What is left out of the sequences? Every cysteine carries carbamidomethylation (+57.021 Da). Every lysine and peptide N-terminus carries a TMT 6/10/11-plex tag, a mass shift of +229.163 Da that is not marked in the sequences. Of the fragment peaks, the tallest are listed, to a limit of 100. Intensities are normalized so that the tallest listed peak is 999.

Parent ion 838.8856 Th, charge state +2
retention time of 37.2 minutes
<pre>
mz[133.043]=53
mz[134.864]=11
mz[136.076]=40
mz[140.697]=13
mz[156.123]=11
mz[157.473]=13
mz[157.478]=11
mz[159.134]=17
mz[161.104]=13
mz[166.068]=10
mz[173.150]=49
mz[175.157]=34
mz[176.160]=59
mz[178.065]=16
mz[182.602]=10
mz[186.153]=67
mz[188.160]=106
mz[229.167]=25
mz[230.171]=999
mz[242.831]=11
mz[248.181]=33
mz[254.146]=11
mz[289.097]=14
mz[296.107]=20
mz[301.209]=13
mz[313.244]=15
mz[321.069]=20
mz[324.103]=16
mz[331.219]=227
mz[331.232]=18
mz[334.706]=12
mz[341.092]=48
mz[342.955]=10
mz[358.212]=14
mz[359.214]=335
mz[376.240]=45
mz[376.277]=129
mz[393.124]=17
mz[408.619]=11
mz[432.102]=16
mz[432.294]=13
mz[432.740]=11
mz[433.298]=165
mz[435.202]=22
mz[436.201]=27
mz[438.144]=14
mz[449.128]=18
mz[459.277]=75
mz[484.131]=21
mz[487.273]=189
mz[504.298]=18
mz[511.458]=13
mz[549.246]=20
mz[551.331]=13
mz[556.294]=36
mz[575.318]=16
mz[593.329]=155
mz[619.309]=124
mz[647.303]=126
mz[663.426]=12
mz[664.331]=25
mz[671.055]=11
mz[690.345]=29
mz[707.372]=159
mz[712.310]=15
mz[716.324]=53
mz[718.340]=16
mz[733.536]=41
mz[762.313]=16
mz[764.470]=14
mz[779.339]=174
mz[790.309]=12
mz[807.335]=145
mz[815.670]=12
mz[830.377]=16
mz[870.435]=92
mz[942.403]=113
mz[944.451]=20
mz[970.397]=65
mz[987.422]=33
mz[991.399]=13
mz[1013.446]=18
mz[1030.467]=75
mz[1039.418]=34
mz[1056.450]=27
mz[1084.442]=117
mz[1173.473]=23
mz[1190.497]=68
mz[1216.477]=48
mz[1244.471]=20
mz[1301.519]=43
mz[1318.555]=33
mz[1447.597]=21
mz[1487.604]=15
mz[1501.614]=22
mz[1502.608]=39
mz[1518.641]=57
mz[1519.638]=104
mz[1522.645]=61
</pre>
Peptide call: EQCCYNCGK
ID confidence: near certain
Not ruled out: none
Formula: C62[13C]8H111N17[15N]2O22S3
Theoretical neutral mass: 1675.7522 Da
Error: +2.6 ppm
Matched intensity: 72%
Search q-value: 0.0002
Measured neutral mass: 1675.757 Da
Residues the ladder does not order: none
Annotated peaks:
- 376.277: y(1)
- 433.298: y(2)
- 593.329: y(3)
- 707.372: y(4)
- 870.435: y(5)
- 1030.467: y(6)
- 1190.497: y(7)
- 1318.555: y(8)
- 359.214: b(1)
- 487.273: b(2)
- 647.303: b(3)
- 807.335: b(4)
- 970.397: b(5)
- 1084.442: b(6)
- 1244.471: b(7)
- 575.318: y(3)-H2O
- 690.345: y(4)-NH3
- 1013.446: y(6)-NH3
- 1173.473: y(7)-NH3
- 1301.519: y(8)-NH3
- 790.309: b(4)-NH3
- 331.219: a(1)
- 459.277: a(2)
- 619.309: a(3)
- 779.339: a(4)
- 942.403: a(5)
- 1056.450: a(6)
- 1216.477: a(7)
- 830.377: p-NH3++
- 289.097: int. QC
- 296.107: int. CY-CO
- 321.069: int. CC
- 324.103: int. CY
- 438.144: int. CYN
- 449.128: int. QCC
- 484.131: int. CCY
- 133.043: C(cam) immonium
- 136.076: Y immonium
- 230.171: intact tag

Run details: The sample was obtained from Mus musculus. Sample details: material: spinal cord, Triton X-100 insoluble fraction; extract: 0.5% Triton X-100 insoluble fraction. The protein sample was treated with trypsin for digestion. Analysis was carried out on Orbitrap Fusion Lumos.